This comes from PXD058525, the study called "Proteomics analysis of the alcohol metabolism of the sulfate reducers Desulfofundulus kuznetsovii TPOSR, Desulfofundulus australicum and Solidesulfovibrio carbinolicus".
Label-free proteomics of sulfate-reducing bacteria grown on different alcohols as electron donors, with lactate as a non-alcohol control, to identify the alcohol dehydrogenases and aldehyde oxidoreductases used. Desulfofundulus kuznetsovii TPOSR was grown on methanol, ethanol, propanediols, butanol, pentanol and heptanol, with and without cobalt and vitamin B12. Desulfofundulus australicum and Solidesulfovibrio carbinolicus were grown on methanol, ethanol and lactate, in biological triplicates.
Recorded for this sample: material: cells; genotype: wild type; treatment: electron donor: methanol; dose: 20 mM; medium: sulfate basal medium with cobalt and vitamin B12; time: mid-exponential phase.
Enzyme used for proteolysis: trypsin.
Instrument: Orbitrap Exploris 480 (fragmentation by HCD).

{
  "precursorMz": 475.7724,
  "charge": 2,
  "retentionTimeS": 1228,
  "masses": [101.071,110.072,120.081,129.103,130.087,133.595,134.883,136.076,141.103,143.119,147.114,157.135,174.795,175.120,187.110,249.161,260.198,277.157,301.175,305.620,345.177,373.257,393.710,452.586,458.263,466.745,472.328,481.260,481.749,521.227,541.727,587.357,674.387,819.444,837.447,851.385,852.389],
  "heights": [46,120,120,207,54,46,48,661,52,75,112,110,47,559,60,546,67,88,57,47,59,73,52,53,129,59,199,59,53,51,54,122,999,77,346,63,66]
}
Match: LYSDVVVR
Confidence in the match: very strong, 99%
Not ruled out: none
Modifications: none | Chemical formula: C43H71N11O13 | Calculated mass: 949.5233 Da | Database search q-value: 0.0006
Identified fragments: {"674.387": "y6", "136.076": "Imm-Y", "175.120": "y1", "249.161": "a2", "837.447": "y7", "472.328": "y4", "587.357": "y5", "277.157": "b2", "819.444": "y7-H2O", "373.257": "y3"}